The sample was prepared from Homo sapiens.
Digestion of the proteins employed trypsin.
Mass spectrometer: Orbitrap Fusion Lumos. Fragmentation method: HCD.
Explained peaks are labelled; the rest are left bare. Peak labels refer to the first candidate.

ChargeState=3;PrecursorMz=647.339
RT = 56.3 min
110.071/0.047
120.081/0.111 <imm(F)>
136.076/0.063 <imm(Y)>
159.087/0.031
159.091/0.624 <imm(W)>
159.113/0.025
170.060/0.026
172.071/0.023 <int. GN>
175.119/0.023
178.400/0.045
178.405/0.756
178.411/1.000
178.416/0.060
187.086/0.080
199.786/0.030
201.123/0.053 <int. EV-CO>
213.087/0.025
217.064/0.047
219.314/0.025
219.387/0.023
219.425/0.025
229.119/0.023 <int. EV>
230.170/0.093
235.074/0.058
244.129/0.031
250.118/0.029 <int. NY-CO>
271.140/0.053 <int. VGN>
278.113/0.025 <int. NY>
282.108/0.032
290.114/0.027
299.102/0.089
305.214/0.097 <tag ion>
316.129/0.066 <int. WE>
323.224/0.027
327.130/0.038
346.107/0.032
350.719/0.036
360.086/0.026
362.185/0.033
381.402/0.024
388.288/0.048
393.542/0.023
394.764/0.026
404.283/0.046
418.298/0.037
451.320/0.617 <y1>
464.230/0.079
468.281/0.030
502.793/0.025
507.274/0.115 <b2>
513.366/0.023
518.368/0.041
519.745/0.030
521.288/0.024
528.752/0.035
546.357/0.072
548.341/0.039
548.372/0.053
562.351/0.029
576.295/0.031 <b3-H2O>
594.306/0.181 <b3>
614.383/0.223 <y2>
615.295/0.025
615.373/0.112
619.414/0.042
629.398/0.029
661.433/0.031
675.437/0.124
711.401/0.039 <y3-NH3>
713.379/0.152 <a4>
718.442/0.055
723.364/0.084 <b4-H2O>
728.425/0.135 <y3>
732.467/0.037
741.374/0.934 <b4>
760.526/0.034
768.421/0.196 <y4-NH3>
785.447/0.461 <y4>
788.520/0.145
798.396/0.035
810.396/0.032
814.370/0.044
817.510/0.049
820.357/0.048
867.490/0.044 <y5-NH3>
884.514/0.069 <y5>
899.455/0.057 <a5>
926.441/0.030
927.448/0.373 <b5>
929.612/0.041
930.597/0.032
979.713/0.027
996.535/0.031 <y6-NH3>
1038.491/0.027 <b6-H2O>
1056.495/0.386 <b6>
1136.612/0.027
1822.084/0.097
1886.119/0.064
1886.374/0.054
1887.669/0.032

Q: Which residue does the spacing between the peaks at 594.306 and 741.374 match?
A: Measured gap 147.068 versus residue mass 147.068: a match to phenylalanine (F).

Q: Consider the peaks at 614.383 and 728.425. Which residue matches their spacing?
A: The separation is 114.042, consistent with asparagine (N) at residue mass 114.043.

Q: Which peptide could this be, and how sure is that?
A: {"(+304.21)-SDSFWEVGNYK(+304.21)": "confident, 99%"}